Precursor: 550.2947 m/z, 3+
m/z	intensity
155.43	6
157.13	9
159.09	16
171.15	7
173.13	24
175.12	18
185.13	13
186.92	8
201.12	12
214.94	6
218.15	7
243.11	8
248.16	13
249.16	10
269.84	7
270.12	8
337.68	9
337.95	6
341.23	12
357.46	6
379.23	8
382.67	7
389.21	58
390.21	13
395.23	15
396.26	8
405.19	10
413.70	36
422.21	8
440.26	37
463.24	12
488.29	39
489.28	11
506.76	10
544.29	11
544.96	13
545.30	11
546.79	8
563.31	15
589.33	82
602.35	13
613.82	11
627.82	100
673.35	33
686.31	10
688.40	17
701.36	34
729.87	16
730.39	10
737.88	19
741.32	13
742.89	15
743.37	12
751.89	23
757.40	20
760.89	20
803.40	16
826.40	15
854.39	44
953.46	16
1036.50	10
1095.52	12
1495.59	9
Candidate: VREEGDRAVIEFTK
Confidence: 90%
Formula: C71H117N21O24
Precursor mass error: +2.6 ppm
Explained intensity: 23%
Bonds covered: 6 of 13
Species: Aquifex aeolicus
Precursor neutral mass: 1647.862 Da
Stretches of unproven order: V1-D6, R7-V9
Assignments:
y2: 248.16
y3: 395.23
b9 2+: 506.76
prec-H2O 3+: 544.29
b10 2+: 563.31
b11 2+: 627.82
b6: 686.31
b12 2+: 701.36
b13-H2O 2+: 742.89
b13-NH3 2+: 743.37
b13 2+: 751.89

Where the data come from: Taxonomy: Aquifex aeolicus. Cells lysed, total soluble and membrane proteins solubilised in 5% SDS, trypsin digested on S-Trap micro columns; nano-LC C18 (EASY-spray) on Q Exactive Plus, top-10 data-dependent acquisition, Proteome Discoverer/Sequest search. Sample conditions: strain: VF5; material: cells; medium: SME mineral medium with H2/CO2 and thiosulfate; time: late exponential phase; extract: soluble fraction. Enzyme: trypsin. Fragmentation was done with HCD.